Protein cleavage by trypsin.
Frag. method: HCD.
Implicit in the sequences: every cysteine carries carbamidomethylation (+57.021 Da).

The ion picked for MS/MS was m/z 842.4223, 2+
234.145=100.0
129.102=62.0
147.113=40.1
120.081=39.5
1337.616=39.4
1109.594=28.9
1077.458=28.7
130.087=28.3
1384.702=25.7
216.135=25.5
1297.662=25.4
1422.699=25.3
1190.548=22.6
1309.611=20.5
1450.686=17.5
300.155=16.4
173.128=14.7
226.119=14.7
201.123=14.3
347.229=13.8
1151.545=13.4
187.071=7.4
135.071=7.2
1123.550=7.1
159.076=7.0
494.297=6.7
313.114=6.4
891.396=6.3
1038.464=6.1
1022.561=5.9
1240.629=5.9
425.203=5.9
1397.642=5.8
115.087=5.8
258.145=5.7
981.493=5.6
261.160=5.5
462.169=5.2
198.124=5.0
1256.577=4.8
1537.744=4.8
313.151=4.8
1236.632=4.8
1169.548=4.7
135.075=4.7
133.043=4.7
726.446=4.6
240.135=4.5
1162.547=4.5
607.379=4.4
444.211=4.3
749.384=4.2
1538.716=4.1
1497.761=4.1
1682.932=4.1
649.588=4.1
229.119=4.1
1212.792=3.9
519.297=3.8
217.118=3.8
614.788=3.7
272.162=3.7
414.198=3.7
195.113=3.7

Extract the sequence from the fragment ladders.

Charge 2+ and m/z 842.4223 put the neutral mass of the precursor at 1682.830 Da.

Beginning at water plus a proton (19.018), read the y ions from the C-terminus:
y1 147.113: +128.095 = K
y2 234.145: +87.032 = S
y3 347.229: +113.084 = L/I
y4 494.297: +147.068 = F
y5 607.379: +113.082 = L/I
y? 1022.561: +415.182 = a stretch that the mass alone does not identify
y? 1109.594: +87.033 = S
y? 1240.629: +131.035 = M
y? 1297.662: +57.033 = G
y? 1384.702: +87.040 = S
From the last y ion to the whole peptide (MH+): 299.14 = a stretch that the mass alone does not identify

b ions read from the N-terminal end; the starting point is a proton (1.007):
b? 187.071: +186.064 = a gap consistent with W, or A + D, or E + G
b? 300.155: +113.084 = L/I
b? 444.211: +144.056 = a gap consistent with G + S
b? 1077.458: +633.247 = a stretch that the mass alone does not identify
b? 1190.548: +113.090 = L/I
b? 1337.616: +147.068 = F
b? 1450.686: +113.070 = L/I
Step from the last b ion to MH+ less water: 215.14 = a gap consistent with K + S

Sequence with mass gaps: <gap 186.064>LSGMS<gap 415.182>LFLSK. I and L are not distinguished.

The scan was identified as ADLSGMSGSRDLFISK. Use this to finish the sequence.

186.064 = AD (calculated 186.064)
415.182 = GSRD (calculated 415.182)
The peptide's calculated mass is 1682.830 Da.

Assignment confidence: 0.99
Fragment ions:
234.145,y2
129.102,y1-H2O
147.113,y1
120.081,immonium F
1337.616,b13
1109.594,y10
1077.458,b11
130.087,y1-NH3
1384.702,y13
216.135,y2-H2O
1297.662,y12
1422.699,a14
1190.548,b12
1450.686,b14
300.155,b3
173.128,LS-CO internal
201.123,LS internal
347.229,y3
187.071,b2
159.076,a2
494.297,y4
1022.561,y9
1240.629,y11
258.145,LSG internal
261.160,LF internal
1537.744,b15
240.135,LSG-H2O internal
1162.547,a12
607.379,y5
444.211,b5
749.384,y14^2
1497.761,y14
229.119,DL internal
217.118,y2-NH3
272.162,a3